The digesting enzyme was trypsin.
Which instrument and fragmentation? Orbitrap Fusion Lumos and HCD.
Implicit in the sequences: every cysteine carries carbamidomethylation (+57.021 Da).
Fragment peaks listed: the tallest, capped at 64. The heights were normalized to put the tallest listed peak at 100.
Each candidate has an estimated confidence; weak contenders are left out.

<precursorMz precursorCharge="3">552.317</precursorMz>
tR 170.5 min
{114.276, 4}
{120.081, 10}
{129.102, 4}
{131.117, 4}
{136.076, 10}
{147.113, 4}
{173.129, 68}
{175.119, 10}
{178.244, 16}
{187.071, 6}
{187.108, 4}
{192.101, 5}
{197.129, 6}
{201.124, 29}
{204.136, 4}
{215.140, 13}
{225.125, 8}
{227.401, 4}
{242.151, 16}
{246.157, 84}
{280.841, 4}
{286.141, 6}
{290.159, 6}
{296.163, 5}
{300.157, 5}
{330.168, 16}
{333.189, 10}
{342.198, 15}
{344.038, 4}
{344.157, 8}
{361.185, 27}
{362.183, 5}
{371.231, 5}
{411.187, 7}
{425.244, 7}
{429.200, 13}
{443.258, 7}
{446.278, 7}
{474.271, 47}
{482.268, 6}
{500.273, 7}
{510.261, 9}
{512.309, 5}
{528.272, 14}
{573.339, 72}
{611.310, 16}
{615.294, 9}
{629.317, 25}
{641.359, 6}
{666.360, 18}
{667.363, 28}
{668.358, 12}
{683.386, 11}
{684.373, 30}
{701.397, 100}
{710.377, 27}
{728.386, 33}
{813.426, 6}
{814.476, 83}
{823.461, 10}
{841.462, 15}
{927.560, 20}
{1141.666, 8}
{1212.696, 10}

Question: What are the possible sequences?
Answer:
- TVEIADVIIQVLDAR | 0.99

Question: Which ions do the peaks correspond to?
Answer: 173.129 a2; 175.119 y1; 187.071 int. AD; 201.124 b2; 242.151 int. IQ; 246.157 y2; 286.141 int. ADV; 300.157 int. IAD; 330.168 b3; 342.198 y6-H2O²⁺; 344.157 y3-NH3; 361.185 y3; 425.244 b4-H2O; 429.200 int. EIAD; 443.258 b4; 474.271 y4; 573.339 y5; 611.310 b6-H2O; 629.317 b6; 683.386 y6-H2O; 684.373 y6-NH3; 701.397 y6; 710.377 b7-H2O; 728.386 b7; 814.476 y7; 823.461 b8-H2O; 841.462 b8; 927.560 y8; 1141.666 y10; 1212.696 y11

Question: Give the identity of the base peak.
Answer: The annotation at m/z 701.397 is y6, which stands for the last 6 residues (QVLDAR), charge 1+.

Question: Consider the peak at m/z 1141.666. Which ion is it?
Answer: m/z 1141.666 is y10: the last 10 residues (DVIIQVLDAR), charge 1+.

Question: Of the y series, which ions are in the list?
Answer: y1, y2, y3, y4, y5, y6, y7, y8, y10 and y11.